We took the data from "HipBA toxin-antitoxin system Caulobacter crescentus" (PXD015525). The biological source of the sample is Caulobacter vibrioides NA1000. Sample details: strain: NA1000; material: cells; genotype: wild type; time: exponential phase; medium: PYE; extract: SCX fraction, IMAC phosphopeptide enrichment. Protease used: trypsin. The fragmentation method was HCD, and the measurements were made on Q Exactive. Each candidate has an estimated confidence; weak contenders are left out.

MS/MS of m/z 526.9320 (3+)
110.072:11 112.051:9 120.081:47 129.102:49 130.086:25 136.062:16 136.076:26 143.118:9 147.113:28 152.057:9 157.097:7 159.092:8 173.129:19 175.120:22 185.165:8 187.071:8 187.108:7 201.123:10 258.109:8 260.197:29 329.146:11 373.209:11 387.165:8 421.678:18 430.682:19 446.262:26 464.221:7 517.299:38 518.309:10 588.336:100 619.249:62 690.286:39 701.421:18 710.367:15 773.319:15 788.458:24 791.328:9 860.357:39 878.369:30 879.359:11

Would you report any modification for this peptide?
None.

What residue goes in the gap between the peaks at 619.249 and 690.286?
A residue mass of 71.037, that of alanine (A), matches the observed gap of 71.037.

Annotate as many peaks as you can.
147.113 → y1+
260.197 → y2+
446.262 → y4+
517.299 → y5+
588.336 → y6+
701.421 → y7+
788.458 → y8+
619.249 → b5+
690.286 → b6+
878.369 → b8+
129.102 → y1-H2O+
130.086 → y1-NH3+
773.319 → b7-H2O+
387.165 → b7-H2O++
860.357 → b8-H2O+
430.682 → b8-H2O++
173.129 → SI-CO internal
187.071 → DA internal
201.123 → SI internal
258.109 → AGE internal
329.146 → AAGE internal
373.209 → ATSI internal

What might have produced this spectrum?
REMSDATSIAAGELK
P(correct): 99%
Could also be: none in contention

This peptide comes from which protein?
SIMPL family protein (CCNA_02378, A0A0H3CAI1), residues 221 to 235.